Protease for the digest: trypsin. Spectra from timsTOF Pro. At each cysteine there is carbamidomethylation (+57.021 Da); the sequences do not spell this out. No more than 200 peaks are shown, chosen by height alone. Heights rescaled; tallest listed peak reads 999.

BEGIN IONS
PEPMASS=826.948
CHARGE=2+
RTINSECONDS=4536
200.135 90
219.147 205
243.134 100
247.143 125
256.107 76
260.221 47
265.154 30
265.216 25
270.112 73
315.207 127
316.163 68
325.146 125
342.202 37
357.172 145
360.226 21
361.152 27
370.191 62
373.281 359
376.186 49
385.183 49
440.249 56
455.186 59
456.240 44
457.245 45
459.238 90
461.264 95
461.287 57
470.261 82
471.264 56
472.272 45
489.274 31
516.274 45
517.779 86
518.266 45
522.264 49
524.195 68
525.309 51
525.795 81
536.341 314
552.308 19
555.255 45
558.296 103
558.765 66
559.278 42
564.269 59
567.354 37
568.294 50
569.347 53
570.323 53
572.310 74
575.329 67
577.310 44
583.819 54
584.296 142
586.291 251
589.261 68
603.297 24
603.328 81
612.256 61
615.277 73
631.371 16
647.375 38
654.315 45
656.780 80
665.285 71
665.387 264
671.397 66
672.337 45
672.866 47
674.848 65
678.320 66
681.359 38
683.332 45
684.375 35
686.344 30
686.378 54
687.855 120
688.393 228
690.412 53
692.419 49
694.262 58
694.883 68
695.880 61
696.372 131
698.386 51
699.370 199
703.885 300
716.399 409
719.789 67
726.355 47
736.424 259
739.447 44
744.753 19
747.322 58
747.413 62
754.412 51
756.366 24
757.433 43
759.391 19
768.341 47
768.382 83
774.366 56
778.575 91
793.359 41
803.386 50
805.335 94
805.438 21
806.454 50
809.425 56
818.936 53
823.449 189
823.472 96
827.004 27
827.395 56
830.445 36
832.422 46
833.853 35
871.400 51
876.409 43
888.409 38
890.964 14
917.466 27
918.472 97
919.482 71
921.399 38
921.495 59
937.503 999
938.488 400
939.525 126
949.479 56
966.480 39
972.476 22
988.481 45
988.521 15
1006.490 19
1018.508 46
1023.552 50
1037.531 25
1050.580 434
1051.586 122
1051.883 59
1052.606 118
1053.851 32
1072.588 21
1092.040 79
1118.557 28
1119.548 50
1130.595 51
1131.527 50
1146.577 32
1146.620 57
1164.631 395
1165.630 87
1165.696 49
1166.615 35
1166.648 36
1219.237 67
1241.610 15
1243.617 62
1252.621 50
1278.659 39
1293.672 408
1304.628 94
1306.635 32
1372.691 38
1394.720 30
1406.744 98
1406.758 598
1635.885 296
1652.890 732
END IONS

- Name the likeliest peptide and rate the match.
  FVLENINSAEYILK, probability 99%

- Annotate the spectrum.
  219.147,a2
243.134,int. LE
247.143,b2
342.202,int. VLE
360.226,b3
373.281,y3
470.261,int. LENI
489.274,b4
525.795,y9^2
536.341,y4
586.291,b5-NH3
647.375,y5-H2O
665.387,y5
694.883,y12-H2O^2
698.386,b6-H2O
699.370,b6-NH3
703.885,y12^2
716.399,b6
736.424,y6
805.438,y7-H2O
823.449,y7
830.445,b7
917.466,b8
937.503,y8
988.521,b9
1050.580,y9
1051.586,y9 13C
1146.620,y10-H2O
1164.631,y10
1165.630,y10 13C
1293.672,y11
1406.758,y12
1652.890,precursor

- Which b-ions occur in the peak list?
  b2, b3, b4, b6, b7, b8 and b9.

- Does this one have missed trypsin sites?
  The peptide contains none.

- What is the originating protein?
  TonB-dependent receptor (Fjoh_4726, A5FAN6), residues 68 to 81.